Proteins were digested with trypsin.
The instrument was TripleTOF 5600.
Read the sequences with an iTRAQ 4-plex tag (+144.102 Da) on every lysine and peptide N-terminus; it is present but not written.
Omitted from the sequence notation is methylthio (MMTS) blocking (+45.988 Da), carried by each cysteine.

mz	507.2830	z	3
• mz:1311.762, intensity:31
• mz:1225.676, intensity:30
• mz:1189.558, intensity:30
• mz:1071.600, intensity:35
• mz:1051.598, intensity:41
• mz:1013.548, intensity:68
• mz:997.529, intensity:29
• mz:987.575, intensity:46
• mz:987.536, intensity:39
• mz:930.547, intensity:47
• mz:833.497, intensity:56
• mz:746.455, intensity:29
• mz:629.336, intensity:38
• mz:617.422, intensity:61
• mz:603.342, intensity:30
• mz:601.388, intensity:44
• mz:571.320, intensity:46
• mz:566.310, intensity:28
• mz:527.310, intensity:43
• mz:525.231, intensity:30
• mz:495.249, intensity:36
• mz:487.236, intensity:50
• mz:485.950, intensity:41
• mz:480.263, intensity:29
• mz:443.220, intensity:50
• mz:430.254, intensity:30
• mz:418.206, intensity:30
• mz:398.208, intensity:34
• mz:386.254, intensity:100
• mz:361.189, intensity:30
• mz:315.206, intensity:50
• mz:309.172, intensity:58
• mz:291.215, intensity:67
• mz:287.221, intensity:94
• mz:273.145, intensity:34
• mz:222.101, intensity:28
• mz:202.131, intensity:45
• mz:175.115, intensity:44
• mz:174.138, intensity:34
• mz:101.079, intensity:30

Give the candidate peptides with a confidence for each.
GIAM[Oxidation]GPSEGLKR
Assignment confidence: 99%
Runners-up: nothing close

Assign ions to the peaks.
174.138 is a1, 175.115 is y1, 202.131 is b1, 287.221 is a2, 386.254 is b3, 617.422 is y4, 746.455 is y5, 833.497 is y6, 930.547 is y7, 987.575 is y8

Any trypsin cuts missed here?
Yes, 1: after K11.

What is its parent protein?
ATP synthase subunit beta (atpD, A0A2W1K1F3), residues 60 to 71.

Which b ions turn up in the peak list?
b1 and b3.